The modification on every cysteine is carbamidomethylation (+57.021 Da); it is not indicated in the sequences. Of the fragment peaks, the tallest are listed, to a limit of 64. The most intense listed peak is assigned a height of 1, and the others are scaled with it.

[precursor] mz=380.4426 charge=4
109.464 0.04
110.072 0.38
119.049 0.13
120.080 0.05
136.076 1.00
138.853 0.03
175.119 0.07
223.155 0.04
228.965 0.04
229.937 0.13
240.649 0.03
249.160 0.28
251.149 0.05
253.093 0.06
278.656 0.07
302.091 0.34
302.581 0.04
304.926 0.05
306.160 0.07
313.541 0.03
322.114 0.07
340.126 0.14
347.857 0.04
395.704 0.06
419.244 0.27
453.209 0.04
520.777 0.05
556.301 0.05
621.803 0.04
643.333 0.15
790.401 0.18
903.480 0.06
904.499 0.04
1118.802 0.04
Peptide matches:
1) YISDHLFSHLMR, 99%
Modifications: none | Calculated monoisotopic mass: 1517.7449 Da | Mass error: -2.4 ppm | Matched intensity: 77% | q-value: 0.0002 | Precursor neutral mass: 1517.741 Da | Order not fixed by the main ion series: Y1-I2, S3-D4
Assigned peaks:
109.464 0.04 [?]
110.072 0.38 [imm H]
119.049 0.13 [?]
120.080 0.05 [imm F]
136.076 1.00 [imm Y]
138.853 0.03 [?]
175.119 0.07 [y1]
223.155 0.04 [int. HL-CO]
228.965 0.04 [?]
229.937 0.13 [?]
240.649 0.03 [?]
249.160 0.28 [a2]
251.149 0.05 [int. HL]
253.093 0.06 [int. DH]
278.656 0.07 [y4++]
302.091 0.34 [?]
302.581 0.04 [?]
304.926 0.05 [?]
306.160 0.07 [y2]
313.541 0.03 [?]
322.114 0.07 [int. SDH-H2O]
340.126 0.14 [int. SDH]
347.857 0.04 [?]
395.704 0.06 [y6++]
419.244 0.27 [y3]
453.209 0.04 [int. ISDH]
520.777 0.05 [y8++]
556.301 0.05 [y4]
621.803 0.04 [y10++]
643.333 0.15 [y5]
790.401 0.18 [y6]
903.480 0.06 [y7]
904.499 0.04 [?]
1118.802 0.04 [?]

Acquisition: Biological source: Arabidopsis thaliana. Sample details: strain: Columbia-0; genotype: wild type. The protease here was trypsin. Run on Q Exactive HF, fragmented with HCD.